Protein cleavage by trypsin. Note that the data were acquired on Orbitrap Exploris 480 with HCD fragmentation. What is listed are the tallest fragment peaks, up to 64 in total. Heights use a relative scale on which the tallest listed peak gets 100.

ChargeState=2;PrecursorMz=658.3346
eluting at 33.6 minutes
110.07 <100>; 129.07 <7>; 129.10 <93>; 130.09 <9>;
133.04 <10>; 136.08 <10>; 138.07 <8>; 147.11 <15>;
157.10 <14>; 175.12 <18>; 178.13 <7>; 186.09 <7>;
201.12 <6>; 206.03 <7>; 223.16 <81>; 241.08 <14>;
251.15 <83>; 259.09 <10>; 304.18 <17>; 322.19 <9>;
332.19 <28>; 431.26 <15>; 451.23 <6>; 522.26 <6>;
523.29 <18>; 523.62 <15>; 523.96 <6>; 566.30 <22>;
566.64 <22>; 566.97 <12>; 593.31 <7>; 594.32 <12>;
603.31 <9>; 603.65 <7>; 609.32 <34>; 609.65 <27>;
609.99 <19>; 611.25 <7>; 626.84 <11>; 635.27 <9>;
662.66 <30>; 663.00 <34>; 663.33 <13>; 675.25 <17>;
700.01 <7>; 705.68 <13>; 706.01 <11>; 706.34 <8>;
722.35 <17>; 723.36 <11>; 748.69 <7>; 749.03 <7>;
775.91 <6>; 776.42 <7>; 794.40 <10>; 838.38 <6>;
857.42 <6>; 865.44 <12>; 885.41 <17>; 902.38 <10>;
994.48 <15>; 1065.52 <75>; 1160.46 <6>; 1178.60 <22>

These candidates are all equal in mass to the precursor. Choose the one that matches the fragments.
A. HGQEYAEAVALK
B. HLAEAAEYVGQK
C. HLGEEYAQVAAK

Candidate B. b and y ions that find a matching peak: 2 for A, 17 for B and 4 for C.

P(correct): 99%
Identified fragments:
- y1 +K, 147.11
- y3 +GQ, 332.19
- y4 +V, 431.26
- y5 +Y, 594.32
- y6 +E, 723.36
- y7 +A, 794.40
- y8 +A, 865.44
- y9 +E, 994.48
- y10 +A, 1065.52
- y11 +L, 1178.60
- b2 +HL, 251.15
- b3 +A, 322.19
- b4 +E, 451.23
- b5 +A, 522.26
- b6 +A, 593.31
- b7 +E, 722.35
- b8 +Y, 885.41
- y1-H2O, 129.10
- y1-NH3, 130.09
- y6-NH3, 706.34
- b3-H2O, 304.18
- a2, 223.16
- a8, 857.42
- internal VG, 157.10
- internal GQ, 186.09
- imm. H, 110.07
- imm. Y, 136.08